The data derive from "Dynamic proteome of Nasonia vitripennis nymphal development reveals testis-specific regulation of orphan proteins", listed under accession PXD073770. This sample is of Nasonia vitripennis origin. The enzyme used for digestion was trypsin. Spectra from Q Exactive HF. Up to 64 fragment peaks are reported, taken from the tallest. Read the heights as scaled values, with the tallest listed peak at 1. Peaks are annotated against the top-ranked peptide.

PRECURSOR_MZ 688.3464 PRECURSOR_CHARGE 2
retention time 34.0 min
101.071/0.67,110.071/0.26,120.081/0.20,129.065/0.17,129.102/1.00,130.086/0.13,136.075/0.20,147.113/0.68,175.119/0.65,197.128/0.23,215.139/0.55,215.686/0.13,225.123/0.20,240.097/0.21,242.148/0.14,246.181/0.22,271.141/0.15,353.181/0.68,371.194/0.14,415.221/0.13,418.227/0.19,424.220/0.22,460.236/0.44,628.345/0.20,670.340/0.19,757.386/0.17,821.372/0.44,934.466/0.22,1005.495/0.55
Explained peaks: 147.113 is y1+, 246.181 is y2+, 418.227 is y4+, 821.372 is y7+, 934.466 is y8+, 1005.495 is y9+, 371.194 is b3+, 129.102 is y1-H2O+, 130.086 is y1-NH3+, 757.386 is y7-CH4SO+, 225.123 is b2-H2O+, 353.181 is b3-H2O+, 424.220 is b4-H2O+, 215.139 is a2+, 242.148 is internal IQ, 101.071 is imm Q
Candidate peptides: {"EIQALM[Oxidation]QQGDVK": "99%"}
Molecular formula: C57H98N16O21S
Precursor mass error: -2.2 ppm
Share of listed intensity explained: 66%
Bonds covered: 6 of 11
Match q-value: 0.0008
Organism: Nasonia vitripennis
Precursor neutral mass: 1374.678 Da
Residues whose order the peaks leave open: E1-Q3, M6-Q8, G9-D10